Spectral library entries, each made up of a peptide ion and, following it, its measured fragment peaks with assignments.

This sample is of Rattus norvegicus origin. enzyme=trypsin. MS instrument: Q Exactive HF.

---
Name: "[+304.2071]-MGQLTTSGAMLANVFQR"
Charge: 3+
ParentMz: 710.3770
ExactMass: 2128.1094
mz: [120.081, 171.076, 175.119, 185.092, 186.087, 197.128, 216.098, 217.137, 228.098, 276.134, 286.151, 303.177, 305.214, 433.219, 440.283, 451.320, 493.276, 510.302, 548.372, 549.314, 591.379, 593.339, 621.334, 646.331, 655.377, 663.357, 706.423, 717.368, 734.399, 734.418, 748.415, 800.429, 817.456, 835.466, 847.478, 871.501, 872.577, 877.458, 890.508, 899.486, 918.503, 936.513, 969.514, 978.518, 987.523, 1005.535, 1018.530, 1026.536, 1044.546, 1049.555, 1062.557, 1080.567, 1106.577, 1115.584, 1119.585, 1133.594, 1151.604, 1190.655, 1193.608, 1282.646, 1294.656, 1395.707, 1419.947, 1462.807]
intensity: [5, 6, 16, 9, 6, 4, 5, 4, 6, 3, 6, 6, 3, 6, 4, 6, 10, 12, 6, 9, 5, 9, 100, 4, 4, 33, 9, 4, 62, 9, 4, 3, 27, 50, 57, 16, 3, 13, 4, 26, 45, 8, 4, 44, 12, 10, 4, 6, 18, 18, 29, 12, 39, 5, 9, 4, 21, 3, 30, 5, 19, 6, 7, 3]
label: ["imm. F", null, "y1", null, "int GQ", null, "int SGA", null, null, "int FQ", "y2-NH3", "y2", "intact tag", "y3-NH3", null, null, "b2", null, null, "y4", null, "a3", "b3", "y5-NH3", null, "y5", "a4", "y6-NH3", "y6", "b4", null, null, "b5-H2O", "b5", "y7", null, null, null, null, null, "b6-H2O", "b6", null, "y8", null, "b7-H2O", null, null, null, "y9", "b8-H2O", "b8", "y10", null, null, "b9-H2O", "b9", null, "y11", "b10", "y12", null, null, null]
Probability: 0.99

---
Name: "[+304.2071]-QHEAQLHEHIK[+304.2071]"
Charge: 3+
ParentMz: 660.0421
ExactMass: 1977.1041
mz: [110.071, 223.155, 230.170, 233.180, 239.114, 249.098, 251.150, 267.109, 305.214, 323.225, 380.193, 405.278, 433.273, 451.320, 542.336, 564.404, 570.332, 579.287, 671.378, 699.375, 701.463, 770.411, 773.424, 787.438, 807.430, 812.496, 830.505, 870.475, 898.470, 900.980, 967.564, 983.558, 988.477, 1011.554, 1080.647, 1117.518, 1120.528, 1120.617, 1148.613, 1249.659, 1254.578, 1257.588, 1277.655, 1279.745, 1367.669, 1370.680, 1385.710, 1386.719, 1388.717, 1408.788, 1414.715, 1499.802, 1527.798, 1639.811, 1647.845, 1656.835, 1664.861, 1739.941, 1748.943, 1803.965, 1817.974, 1820.985, 1960.100, 1978.111]
intensity: [54, 7, 9, 7, 5, 6, 5, 16, 11, 11, 6, 5, 20, 64, 7, 47, 18, 5, 8, 35, 67, 40, 9, 14, 5, 10, 31, 12, 100, 7, 35, 12, 4, 57, 16, 7, 5, 27, 31, 13, 7, 6, 49, 6, 4, 6, 6, 23, 8, 9, 32, 9, 11, 7, 7, 27, 28, 7, 6, 18, 58, 86, 5, 74]
label: ["imm. H", "int LH-CO", null, null, "int HE-CO", "int HE-H2O", "int LH", "int HE", "intact tag", null, "int LHE", "a1", "b1", "y1", "a2", "y2", "b2", null, "a3", "b3", "y3", "b4", "y10++", null, null, "y4-H2O", "y4", "a5", "b5", null, "y5", "a6", null, "b6", "y6", null, null, "a7", "b7", "a8", null, null, "b8", "y8", null, null, null, "a9", null, "y9", "b9", "a10", "b10", null, null, null, null, null, null, null, null, null, null, "precursor"]
Probability: 0.99

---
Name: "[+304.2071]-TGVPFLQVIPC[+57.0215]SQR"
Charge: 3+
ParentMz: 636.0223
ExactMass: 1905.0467
mz: [110.071, 120.081, 136.076, 155.081, 158.092, 175.119, 178.064, 217.133, 230.170, 242.150, 245.128, 258.091, 274.155, 289.097, 302.150, 305.214, 323.225, 348.257, 358.212, 390.304, 418.299, 421.239, 422.242, 423.235, 440.283, 451.320, 463.283, 486.271, 531.383, 534.357, 550.240, 561.349, 562.352, 595.283, 630.266, 647.293, 652.305, 659.404, 685.457, 760.377, 763.336, 778.479, 780.363, 804.530, 805.470, 806.473, 832.526, 859.445, 883.496, 919.557, 924.369, 940.394, 941.396, 964.567, 970.476, 987.504, 1047.617, 1072.434, 1087.585, 1100.588, 1172.678, 1200.670, 1335.843, 1406.880]
intensity: [25, 76, 6, 8, 5, 24, 4, 10, 6, 8, 10, 4, 7, 4, 6, 12, 14, 6, 6, 10, 57, 6, 11, 18, 6, 17, 14, 7, 79, 16, 6, 6, 100, 8, 12, 98, 48, 15, 55, 39, 19, 10, 28, 17, 5, 76, 36, 35, 5, 22, 7, 10, 34, 8, 8, 24, 7, 16, 16, 6, 4, 5, 4, 5]
label: [null, "imm. F", null, null, "y1-NH3", "y1", null, "int PF-CO", null, "int LQ", "int PF", "int PC[+57.0215]", null, null, null, "intact tag", null, null, "int PFL", null, null, null, null, null, null, null, "b2", "int PFLQ", null, "a3", "y4", null, "b3", null, "y5-NH3", "y5", null, "b4", null, "y6", null, "a5", null, null, null, "b5", null, "y7", null, "b6", null, null, null, null, "y8-NH3", "y8", "b7", null, null, "y9", null, null, null, null]
Probability: 0.99

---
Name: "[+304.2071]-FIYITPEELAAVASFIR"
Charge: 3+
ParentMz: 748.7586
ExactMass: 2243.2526
mz: [120.081, 136.076, 175.119, 183.149, 199.107, 211.144, 227.102, 230.170, 263.139, 271.176, 302.150, 305.214, 324.228, 328.150, 348.256, 356.145, 376.251, 424.288, 435.272, 451.319, 452.282, 457.193, 469.229, 522.303, 540.267, 564.404, 565.367, 565.406, 593.340, 611.350, 620.372, 692.408, 700.435, 724.435, 728.430, 763.446, 767.440, 813.517, 834.482, 837.519, 838.477, 841.513, 910.523, 921.514, 924.551, 939.525, 942.561, 947.567, 1021.602, 1046.653, 1047.655, 1058.599, 1067.580, 1068.584, 1076.609, 1086.595, 1187.648, 1199.676, 1205.650, 1279.690, 1297.700, 1302.705, 1403.753, 1496.857]
intensity: [81, 31, 15, 14, 19, 21, 32, 5, 8, 5, 9, 10, 10, 8, 11, 52, 17, 5, 5, 41, 26, 5, 9, 15, 7, 6, 58, 7, 31, 38, 40, 39, 10, 29, 99, 72, 32, 6, 69, 11, 27, 69, 8, 57, 19, 27, 100, 32, 5, 6, 35, 6, 6, 14, 28, 12, 5, 13, 15, 5, 12, 63, 6, 8]
label: ["imm. F", "imm. Y", "y1", null, "int TP", null, "int PE", null, null, "y2-NH3", null, "intact tag", null, "int TPE", null, "int PEE", null, "a1", "y3", null, "b1", "int TPEE", "int PEEL", "y4", "int PEELA", null, "b2", null, "y5", null, null, "y6", "a3", null, "b3", "y7", null, "a4", "y8", null, null, "b4", null, null, "b5-H2O", null, "b5", "y9", "b6-H2O", null, null, "y10-H2O", null, null, "y10", null, "y11-H2O", null, "y11", "b8-H2O", "b8", "y12", "y13", null]
Probability: 0.99